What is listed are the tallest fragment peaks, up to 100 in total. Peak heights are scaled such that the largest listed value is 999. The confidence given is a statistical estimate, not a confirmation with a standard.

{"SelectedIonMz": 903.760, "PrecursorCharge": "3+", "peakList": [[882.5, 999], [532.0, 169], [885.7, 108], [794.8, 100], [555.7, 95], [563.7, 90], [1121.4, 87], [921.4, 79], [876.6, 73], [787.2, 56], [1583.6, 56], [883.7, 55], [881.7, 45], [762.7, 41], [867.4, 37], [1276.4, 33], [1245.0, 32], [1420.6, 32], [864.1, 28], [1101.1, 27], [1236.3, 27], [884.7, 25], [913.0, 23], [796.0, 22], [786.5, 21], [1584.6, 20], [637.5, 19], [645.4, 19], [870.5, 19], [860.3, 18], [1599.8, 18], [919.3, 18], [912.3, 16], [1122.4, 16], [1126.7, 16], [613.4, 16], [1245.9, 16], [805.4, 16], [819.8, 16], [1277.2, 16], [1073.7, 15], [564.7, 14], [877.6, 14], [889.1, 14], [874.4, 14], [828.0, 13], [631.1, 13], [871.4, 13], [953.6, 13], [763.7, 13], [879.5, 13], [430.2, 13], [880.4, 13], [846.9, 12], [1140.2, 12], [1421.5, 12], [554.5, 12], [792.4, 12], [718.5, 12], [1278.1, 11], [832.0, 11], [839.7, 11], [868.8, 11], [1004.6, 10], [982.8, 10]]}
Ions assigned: 1121.4 y(11); 1236.3 y(12) +D; 1420.6 y(14) +PS; 1583.6 y(15) +Y; 563.7 b(5)++; 794.8 b(9)++; 787.2 y(8)-H2O; 1122.4 y(11) isotope; 1421.5 y(14) isotope; 1584.6 y(15) isotope
Interpretation: [TMT6plex]-NYM[Oxidation]K[TMT6plex]DYPSDMANSSSNPASR
Conf.: 0.99
Mods: a TMT 6/10/11-plex tag on the N-terminus, oxidation on M3 and a TMT 6/10/11-plex tag on K4
Formula: C107[13C]8H179N29[15N]2O40S2
Share of listed intensity explained: 17%
Protein match: Heme-responsive zinc finger transcription factor HAP1 (HAP1, P0CE41)
Location: 396-415
Neutral mass: 2708.258 Da

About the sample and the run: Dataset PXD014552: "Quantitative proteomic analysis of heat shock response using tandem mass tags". The sample analysed here came from Saccharomyces cerevisiae. The fragment scans are low resolution (about ±0.5 m/z).